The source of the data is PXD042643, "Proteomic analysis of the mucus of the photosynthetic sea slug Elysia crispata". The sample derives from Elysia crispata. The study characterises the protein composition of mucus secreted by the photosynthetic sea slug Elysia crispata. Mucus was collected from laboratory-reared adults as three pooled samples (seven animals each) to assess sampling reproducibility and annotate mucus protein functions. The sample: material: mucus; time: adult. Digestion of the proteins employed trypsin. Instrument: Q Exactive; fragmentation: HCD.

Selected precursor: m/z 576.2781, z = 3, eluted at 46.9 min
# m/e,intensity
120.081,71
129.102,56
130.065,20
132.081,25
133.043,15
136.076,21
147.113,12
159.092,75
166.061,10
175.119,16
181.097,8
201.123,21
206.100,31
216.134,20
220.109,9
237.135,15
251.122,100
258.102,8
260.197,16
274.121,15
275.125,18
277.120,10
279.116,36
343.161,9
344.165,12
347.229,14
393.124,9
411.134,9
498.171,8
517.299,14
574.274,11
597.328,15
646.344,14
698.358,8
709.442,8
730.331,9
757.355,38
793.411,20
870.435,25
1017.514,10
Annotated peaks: F immonium = 120.081, y1-H2O = 129.102, y1 = 147.113, W immonium = 159.092, b2 = 275.125, y4 = 517.299, b5 = 574.274, y5 = 646.344, b7-H2O = 730.331, y6 = 793.411
Candidates:
* HHLDASSWFELQEK, 0.90
Mods: none | Elemental formula: C78H111N21O24 | Backbone bonds with an ion: 6 of 13 | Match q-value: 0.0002 | Protein: Uncharacterized protein (RRG08_017887, A0AAE0XQD7) | Protein's organism: Elysia crispata | Order not shown by the fragments: L3-A5, S6-W8, L11-E13